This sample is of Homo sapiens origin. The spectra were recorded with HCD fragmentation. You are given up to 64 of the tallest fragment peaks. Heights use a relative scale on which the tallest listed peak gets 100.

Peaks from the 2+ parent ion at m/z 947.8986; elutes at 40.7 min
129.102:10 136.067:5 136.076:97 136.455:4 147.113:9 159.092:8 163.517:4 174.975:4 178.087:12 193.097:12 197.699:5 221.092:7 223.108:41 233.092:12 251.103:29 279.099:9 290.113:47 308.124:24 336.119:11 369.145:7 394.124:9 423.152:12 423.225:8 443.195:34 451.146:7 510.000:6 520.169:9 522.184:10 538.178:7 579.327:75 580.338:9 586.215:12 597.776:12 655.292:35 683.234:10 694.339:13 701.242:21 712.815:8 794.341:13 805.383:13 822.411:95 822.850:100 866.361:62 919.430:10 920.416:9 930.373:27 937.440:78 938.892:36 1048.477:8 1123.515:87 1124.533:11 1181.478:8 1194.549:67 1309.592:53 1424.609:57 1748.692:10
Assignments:
129.102  y1-H2O
136.076  imm. Y
147.113  y1
159.092  imm. W
193.097  internal GY-CO
221.092  internal GY
223.108  a2
233.092  b2-H2O
251.103  b2
279.099  internal YD
290.113  b3-H2O
308.124  b3
336.119  internal GYD
394.124  internal YDD
423.152  internal SGYD
423.225  y3
451.146  internal GYDD
579.327  y4
586.215  b5
597.776  y9^2
655.292  y10^2
683.234  b6-H2O
701.242  b6
712.815  y11^2
794.341  y12^2
805.383  y6-NH3
822.411  y6
822.850  y13^2
866.361  y14^2
919.430  y7-H2O
920.416  y7-NH3
937.440  y7
938.892  precursor-H2O^2
1123.515  y8
1194.549  y9
1309.592  y10
1424.609  y11
1748.692  b14
Peptide call: YSGYDDAWDQDRFEK
Reliability: 99%
Chemical formula: C84H111N21O30 | Monoisotopic mass: 1893.7806 Da | Error: +1.1 ppm | Bond coverage: 12 of 14 | Source protein: DNA-directed RNA polymerases I and III subunit RPAC1 (POLR1C, O15160) | Location: 33-47 | Neutral mass: 1893.783 Da